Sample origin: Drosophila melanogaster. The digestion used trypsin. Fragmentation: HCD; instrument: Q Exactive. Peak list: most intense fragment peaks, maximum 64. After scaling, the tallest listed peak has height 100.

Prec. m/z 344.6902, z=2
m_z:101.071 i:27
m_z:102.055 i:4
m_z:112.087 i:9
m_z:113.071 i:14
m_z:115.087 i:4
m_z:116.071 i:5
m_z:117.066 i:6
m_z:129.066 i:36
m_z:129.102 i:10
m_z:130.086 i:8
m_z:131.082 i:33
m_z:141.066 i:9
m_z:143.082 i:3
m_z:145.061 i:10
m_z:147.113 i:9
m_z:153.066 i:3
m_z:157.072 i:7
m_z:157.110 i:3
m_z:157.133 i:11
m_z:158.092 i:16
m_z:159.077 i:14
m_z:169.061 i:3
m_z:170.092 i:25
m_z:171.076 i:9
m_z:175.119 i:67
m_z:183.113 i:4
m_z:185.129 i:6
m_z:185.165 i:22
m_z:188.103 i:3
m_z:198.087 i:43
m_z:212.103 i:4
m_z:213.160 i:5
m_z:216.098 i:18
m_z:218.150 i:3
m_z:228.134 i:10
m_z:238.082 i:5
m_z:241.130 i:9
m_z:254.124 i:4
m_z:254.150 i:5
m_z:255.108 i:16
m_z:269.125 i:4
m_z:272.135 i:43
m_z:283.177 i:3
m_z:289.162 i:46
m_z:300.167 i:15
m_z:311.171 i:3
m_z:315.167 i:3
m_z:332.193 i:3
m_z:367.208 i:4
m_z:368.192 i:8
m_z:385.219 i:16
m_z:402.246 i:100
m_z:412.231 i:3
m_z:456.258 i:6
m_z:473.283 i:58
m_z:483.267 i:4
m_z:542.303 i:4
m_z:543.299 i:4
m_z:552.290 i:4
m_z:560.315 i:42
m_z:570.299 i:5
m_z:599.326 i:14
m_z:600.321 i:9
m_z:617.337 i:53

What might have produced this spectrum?
AGSALNR
Reliability: high
Next best: none close

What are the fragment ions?
y(1)+ at 175.119; y(2)+ at 289.162; y(3)+ at 402.246; y(4)+ at 473.283; y(5)+ at 560.315; y(6)+ at 617.337; b(2)+ at 129.066; b(3)+ at 216.098; y(1)-NH3+ at 158.092; y(2)-NH3+ at 272.135; y(3)-NH3+ at 385.219; y(4)-NH3+ at 456.258; y(5)-H2O+ at 542.303; y(6)-H2O+ at 599.326; y(6)-H2O++ at 300.167; b(3)-H2O+ at 198.087; b(4)-H2O+ at 269.125; a(2)+ at 101.071; a(3)+ at 188.103; int GS-CO at 117.066; int SA-CO at 131.082; int SA-H2O at 141.066; int GS at 145.061; int AL-CO at 157.133; int SA at 159.077; int AL at 185.129; int LN at 228.134; immonium R-NH3 at 112.087

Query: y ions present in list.
y1, y2, y3, y4, y5 and y6.

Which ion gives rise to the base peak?
The peak at m/z 402.246 comes from y(3)+, that is, the last 3 residues (LNR), charge 1+.